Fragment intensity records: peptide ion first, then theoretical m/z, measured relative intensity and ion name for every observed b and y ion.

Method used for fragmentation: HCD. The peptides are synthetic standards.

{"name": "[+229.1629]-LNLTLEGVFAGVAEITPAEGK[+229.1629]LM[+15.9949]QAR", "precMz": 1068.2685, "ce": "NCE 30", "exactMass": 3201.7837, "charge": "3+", "x": [673.377,1345.746], "intensity": [500,999], "ion": ["y10++","y10"]}

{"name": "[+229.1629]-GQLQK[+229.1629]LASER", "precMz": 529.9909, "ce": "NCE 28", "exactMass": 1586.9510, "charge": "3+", "x": [175.119,287.192,304.162,391.194,415.250,462.231,466.790,507.329,528.334,563.871,575.315,587.361,599.390,642.906,651.391,656.393,707.427], "intensity": [999,70,40,30,70,50,50,310,50,220,40,30,250,80,50,20,460], "ion": ["y1","b1","y2","y3","b2","y4","y6++","b5++","b3","b6++","y5","y8++","b7++","b8++","y9++","b4","b9++"]}

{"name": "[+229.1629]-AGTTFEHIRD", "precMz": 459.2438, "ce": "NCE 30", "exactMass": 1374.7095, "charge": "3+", "x": [120.081,270.648,290.146,301.207,335.169,358.229,403.230,408.704,487.251,538.262,540.289,560.324,669.331,707.393,816.400,836.435], "intensity": [909,549,180,40,150,140,539,170,200,20,949,999,629,390,230,280], "ion": ["imm. F","y4++","y2","b1","y5++","b2","y3","y6++","b7++","y9++","y4","b4","y5","b5","y6","b6"]}